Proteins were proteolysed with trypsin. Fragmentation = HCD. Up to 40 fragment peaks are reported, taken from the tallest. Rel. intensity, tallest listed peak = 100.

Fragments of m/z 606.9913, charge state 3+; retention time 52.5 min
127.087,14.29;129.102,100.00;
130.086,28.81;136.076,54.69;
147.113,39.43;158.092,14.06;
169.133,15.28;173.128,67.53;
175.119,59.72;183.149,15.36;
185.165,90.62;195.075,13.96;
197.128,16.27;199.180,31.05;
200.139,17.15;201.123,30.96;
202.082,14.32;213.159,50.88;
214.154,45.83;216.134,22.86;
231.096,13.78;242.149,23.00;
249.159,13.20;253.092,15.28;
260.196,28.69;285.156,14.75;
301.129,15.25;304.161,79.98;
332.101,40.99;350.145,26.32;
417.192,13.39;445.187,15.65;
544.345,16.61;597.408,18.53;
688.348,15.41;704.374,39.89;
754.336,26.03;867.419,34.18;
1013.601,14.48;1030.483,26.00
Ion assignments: 147.113 = y1 +K, 260.196 = y2 +L, 544.345 = y5 +NGI, 704.374 = y6 +C(cam), 216.134 = b2 +SK, 688.348 = b6, 129.102 = y1-H2O, 130.086 = y1-NH3
Sequence: SKIETELSNIC(cam)NGILK (highly likely, 90%)
Mods: carbamidomethylation on C11; Theoretical neutral mass: 1817.9557 Da; Error: -2.0 ppm; Intensity explained: 24%; Backbone bonds with an ion: 6 of 15; Neutral mass: 1817.952 Da